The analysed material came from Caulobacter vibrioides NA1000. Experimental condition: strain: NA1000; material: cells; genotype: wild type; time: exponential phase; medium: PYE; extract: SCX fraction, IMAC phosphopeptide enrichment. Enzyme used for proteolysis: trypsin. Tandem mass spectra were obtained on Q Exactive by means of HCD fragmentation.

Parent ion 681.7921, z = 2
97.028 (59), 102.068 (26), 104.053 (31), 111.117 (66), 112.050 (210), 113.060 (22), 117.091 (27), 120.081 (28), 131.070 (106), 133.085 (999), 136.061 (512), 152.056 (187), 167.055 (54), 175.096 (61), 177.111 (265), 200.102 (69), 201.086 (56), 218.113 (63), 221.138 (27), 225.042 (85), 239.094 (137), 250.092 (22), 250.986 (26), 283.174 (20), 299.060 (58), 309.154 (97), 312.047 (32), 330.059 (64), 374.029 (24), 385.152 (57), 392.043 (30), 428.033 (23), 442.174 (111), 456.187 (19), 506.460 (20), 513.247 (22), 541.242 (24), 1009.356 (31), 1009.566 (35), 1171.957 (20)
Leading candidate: (pyro)-QAAMGVEGWTMQA
Confidence: 90%
Mods: cyclisation to pyroglutamate on the N-terminus; Molecular formula: C58H87N15O19S2; Mass error: -3.5 ppm; Intensity explained: 11%; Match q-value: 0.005; From protein: Dihydrolipoyl dehydrogenase (CCNA_00346, A0A0H3C3C8); Taxon: Caulobacter vibrioides; Observed mass: 1361.570 Da
Assigned peaks:
y(2) 218.113
b(4) 385.152
b(5) 442.174
b(6) 541.242
y(2)-H2O 200.102
y(2)-NH3 201.086
a(6) 513.247
Imm-M 104.053